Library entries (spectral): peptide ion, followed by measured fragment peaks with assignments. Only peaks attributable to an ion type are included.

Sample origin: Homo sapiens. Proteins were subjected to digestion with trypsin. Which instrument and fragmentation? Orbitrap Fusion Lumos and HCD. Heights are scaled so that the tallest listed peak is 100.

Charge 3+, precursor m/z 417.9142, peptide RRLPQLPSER
• 157.11 — 14 = b2^2
• 158.09 — 13 = y1-NH3
• 175.12 — 76 = y1
• 226.12 — 10 = internal PQ
• 244.63 — 26 = y4^2
• 262.18 — 13 = b4^2
• 317.69 — 13 = b5-NH3^2
• 326.21 — 24 = b5^2
• 382.75 — 11 = b6^2
• 391.19 — 10 = y3
• 409.27 — 27 = b3-NH3
• 411.91 — 9 = parent-H2O^3
• 412.24 — 21 = parent-NH3^3
• 474.79 — 17 = b8^2
• 488.25 — 100 = y4
• 523.35 — 11 = b4
• 539.31 — 46 = b9^2
• 548.32 — 26 = y9^2
• 601.33 — 18 = y5
• 634.38 — 38 = b5-NH3
• 747.46 — 11 = b6-NH3
• 826.44 — 18 = y7
Match confidence: 0.99